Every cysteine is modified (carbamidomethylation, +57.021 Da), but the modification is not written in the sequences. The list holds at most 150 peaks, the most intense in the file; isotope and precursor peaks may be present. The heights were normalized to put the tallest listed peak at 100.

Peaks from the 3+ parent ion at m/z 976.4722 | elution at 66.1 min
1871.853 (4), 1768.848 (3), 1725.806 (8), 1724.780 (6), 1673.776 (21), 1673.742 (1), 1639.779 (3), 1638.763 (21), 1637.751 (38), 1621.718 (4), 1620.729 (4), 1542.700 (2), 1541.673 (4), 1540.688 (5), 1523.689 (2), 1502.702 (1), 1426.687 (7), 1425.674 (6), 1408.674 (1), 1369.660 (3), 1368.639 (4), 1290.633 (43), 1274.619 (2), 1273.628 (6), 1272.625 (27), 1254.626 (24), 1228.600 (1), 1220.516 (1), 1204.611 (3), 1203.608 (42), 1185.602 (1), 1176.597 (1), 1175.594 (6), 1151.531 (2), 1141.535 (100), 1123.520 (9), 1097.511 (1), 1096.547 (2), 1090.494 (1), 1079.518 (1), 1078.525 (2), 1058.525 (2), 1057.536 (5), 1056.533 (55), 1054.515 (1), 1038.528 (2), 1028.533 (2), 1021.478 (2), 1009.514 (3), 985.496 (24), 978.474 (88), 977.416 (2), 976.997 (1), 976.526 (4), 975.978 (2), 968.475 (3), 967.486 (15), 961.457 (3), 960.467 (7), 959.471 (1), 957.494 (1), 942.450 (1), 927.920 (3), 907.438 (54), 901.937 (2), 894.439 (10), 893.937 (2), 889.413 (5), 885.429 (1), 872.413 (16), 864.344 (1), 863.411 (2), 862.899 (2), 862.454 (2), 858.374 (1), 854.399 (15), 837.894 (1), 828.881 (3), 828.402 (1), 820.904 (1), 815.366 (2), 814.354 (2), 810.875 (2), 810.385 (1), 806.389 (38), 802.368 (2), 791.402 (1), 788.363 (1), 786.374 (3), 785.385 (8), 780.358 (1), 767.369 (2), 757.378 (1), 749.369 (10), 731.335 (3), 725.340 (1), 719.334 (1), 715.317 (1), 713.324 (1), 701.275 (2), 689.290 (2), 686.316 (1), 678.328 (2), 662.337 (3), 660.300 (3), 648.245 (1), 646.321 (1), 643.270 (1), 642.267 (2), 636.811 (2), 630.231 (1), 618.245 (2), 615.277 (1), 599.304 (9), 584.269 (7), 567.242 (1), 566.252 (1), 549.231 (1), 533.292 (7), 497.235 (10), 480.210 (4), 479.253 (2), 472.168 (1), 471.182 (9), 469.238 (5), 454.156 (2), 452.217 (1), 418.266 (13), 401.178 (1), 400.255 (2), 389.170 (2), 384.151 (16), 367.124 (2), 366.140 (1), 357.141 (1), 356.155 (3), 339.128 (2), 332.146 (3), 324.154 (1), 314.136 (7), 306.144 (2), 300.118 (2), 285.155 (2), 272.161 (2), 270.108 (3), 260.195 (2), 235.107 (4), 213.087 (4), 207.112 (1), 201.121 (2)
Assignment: GHHGPIWSIAFSPDGNLYATGSEDGTIK
Est. probability: 99%
Competing matches: none close
Mods: none
Molecular formula: C131H191N35O42
Monoisotopic mass: 2926.3886 Da
Intensity explained: 84%
Bond coverage: 22 of 27
Protein: Serine-threonine kinase receptor-associated protein (SMACR_01566, A0A8S8ZWS6)
Position in protein: 303-330
Precursor neutral mass: 2926.395 Da
Peak annotations: y4-17^2 (201.121), int. FS-28 (207.112), int. PD (213.087), int. FS (235.107), y2 (260.195), int. PDG (270.108), int. SIA (272.161), int. GNL (285.155), int. SPD (300.118), int. AFS (306.144), b3-18 (314.136), b3 (332.146), int. SPDG (357.141), int. PDGN (384.151), b4 (389.170), y4-18 (400.255), y4 (418.266), int. PDGNL (497.235), y5 (533.292), b6 (599.304), b12-18^2 (636.811), int. PDGNLY (660.300), y6 (662.337), y7 (749.369), b7-18 (767.369), b15^2 (780.358), b7 (785.385), y8-18 (788.363), y8 (806.389), y16-18^2 (810.385), y16-17^2 (810.875), b16-18^2 (828.402), b16-17^2 (828.881), b8-18 (854.399), y17^2 (862.899), b8 (872.413), b17-17^2 (885.429), y9-18 (889.413), b17^2 (893.937), y9 (907.438), y18-17^2 (927.920), y10-18 (960.467), y10-17 (961.457), b9-18 (967.486), y10 (978.474), b9 (985.496), b10-18 (1038.528), b10 (1056.533), b10 iso1 (1057.536), y11-18 (1123.520), y11 (1141.535), b11-18 (1185.602), b11 (1203.608), b11 iso1 (1204.611), y12 (1254.626), b12-18 (1272.625), b12-18 iso1 (1273.628), b12 (1290.633), y13 (1368.639), b13-18 (1369.660), y14-17 (1408.674), y14 (1425.674), y27-18^2 (1426.687), b14 (1502.702), y15-17 (1523.689), y15 (1540.688), y16-17 (1620.729), y16-17 iso1 (1621.718), y16 (1637.751), y16 iso1 (1638.763), y16 iso2 (1639.779), b16 (1673.776), y17 (1724.780), b17-18 (1768.848), y18 (1871.853)

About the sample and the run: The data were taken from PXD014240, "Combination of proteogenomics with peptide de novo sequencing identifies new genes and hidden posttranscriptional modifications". Material from Sordaria macrospora was analysed. Conditions of this sample: strain: R19027 (wild type); genotype: wild type; genome: PRJNA391581; material: mycelium; time: 7 days; medium: BMM liquid medium; method: trypsin digestion, pH 8. Protein digestion was performed with trypsin.